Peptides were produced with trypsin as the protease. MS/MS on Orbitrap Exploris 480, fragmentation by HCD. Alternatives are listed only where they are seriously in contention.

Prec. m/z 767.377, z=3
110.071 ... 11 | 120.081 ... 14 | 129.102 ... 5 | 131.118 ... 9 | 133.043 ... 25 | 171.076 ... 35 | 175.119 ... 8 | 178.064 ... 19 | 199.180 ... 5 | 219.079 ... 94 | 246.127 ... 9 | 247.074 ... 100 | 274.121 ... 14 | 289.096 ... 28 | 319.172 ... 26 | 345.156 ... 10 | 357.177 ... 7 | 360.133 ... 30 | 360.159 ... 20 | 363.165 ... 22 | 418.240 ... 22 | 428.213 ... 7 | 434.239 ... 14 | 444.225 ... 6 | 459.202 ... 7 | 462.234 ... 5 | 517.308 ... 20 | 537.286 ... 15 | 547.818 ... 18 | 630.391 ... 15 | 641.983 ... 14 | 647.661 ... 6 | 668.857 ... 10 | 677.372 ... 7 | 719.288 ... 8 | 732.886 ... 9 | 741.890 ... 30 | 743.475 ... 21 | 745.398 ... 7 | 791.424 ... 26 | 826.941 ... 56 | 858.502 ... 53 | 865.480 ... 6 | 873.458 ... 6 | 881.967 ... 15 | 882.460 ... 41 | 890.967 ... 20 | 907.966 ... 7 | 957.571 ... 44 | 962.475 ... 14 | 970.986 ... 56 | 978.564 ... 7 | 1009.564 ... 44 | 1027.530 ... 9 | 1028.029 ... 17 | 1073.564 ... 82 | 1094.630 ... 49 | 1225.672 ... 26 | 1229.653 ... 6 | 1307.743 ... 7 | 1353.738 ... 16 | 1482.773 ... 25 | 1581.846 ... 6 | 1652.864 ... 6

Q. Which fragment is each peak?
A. 110.071 immonium H | 133.043 immonium C(cam) | 175.119 y1 | 219.079 a2 | 246.127 internal-IC[Carbamidomethyl]-28 | 247.074 b2 | 274.121 internal-IC[Carbamidomethyl] | 289.096 internal-C[Carbamidomethyl]Q | 319.172 y3 | 357.177 internal-VEQ | 360.133 internal-C[Carbamidomethyl]QA | 360.159 b3 | 418.240 y4 | 428.213 internal-QAVE | 459.202 internal-C[Carbamidomethyl]QAV | 517.308 y5 | 547.818 y10(2+) | 630.391 y6 | 647.661 y17(3+) | 668.857 y12-17(2+) | 677.372 y12(2+) | 719.288 b6 | 732.886 y13-18(2+) | 741.890 y13(2+) | 743.475 y7 | 791.424 y14(2+) | 826.941 y15(2+) | 858.502 y8 | 881.967 y16-18(2+) | 882.460 y16-17(2+) | 890.967 y16(2+) | 957.571 y9 | 962.475 y17-17(2+) | 970.986 y17(2+) | 1027.530 y18(2+) | 1028.029 y18(2+) iso1 | 1094.630 y10 | 1225.672 y11 | 1353.738 y12 | 1482.773 y13 | 1581.846 y14 | 1652.864 y15

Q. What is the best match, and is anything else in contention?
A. DMIC[Carbamidomethyl]QAVEQMHVDLLVVGSR (0.99)
Further peaks fit a co-eluting peptide: SAFGVPEEIIGLM[Oxidation]R [z=2] - 363.165 b4 | 462.234 b5 | 1073.564 y9 | 1229.653 y11